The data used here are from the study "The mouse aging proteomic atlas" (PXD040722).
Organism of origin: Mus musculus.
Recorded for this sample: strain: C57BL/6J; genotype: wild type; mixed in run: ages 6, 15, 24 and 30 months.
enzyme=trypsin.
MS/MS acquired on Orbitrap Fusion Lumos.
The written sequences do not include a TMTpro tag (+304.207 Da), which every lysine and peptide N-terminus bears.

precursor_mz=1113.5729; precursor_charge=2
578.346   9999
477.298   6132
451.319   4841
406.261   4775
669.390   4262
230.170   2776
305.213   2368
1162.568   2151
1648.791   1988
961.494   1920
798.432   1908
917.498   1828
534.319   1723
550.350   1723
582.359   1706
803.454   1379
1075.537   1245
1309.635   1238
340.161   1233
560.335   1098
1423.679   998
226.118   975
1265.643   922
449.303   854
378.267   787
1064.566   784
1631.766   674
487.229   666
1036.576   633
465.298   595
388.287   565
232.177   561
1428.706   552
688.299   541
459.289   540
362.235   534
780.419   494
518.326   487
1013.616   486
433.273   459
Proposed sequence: TATPQNFSNYESMK
P(correct): 99%
Not ruled out: none found
Modifications: only the fixed ones
Error: +1.3 ppm
Share of listed intensity explained: 88%
Cleavages seen: 12 of 13
Source protein: Acyl-coenzyme A synthetase ACSM3, mitochondrial (Acsm3, Q3UNX5)
Residues: 28-41
Observed mass: 2225.131 Da
Order not fixed by the main ion series: P4-Q5
Matched peaks: 451.319 y_1; 582.359 y_2; 669.390 y_3; 798.432 y_4; 961.494 y_5; 1075.537 y_6; 1162.568 y_7; 1309.635 y_8; 1423.679 y_9; 1648.791 y_11; 406.261 b_1; 477.298 b_2; 578.346 b_3; 803.454 b_5; 917.498 b_6; 1064.566 b_7; 1265.643 b_9; 1428.706 b_10; 780.419 y_4-H2O; 1631.766 y_11-NH3; 459.289 b_2-H2O; 560.335 b_3-H2O; 378.267 a_1; 449.303 a_2; 550.350 a_3; 1036.576 a_7; 226.118 internal-PQ; 340.161 internal-PQN; 487.229 internal-PQNF; 688.299 internal-PQNFSN; 305.213 tag ion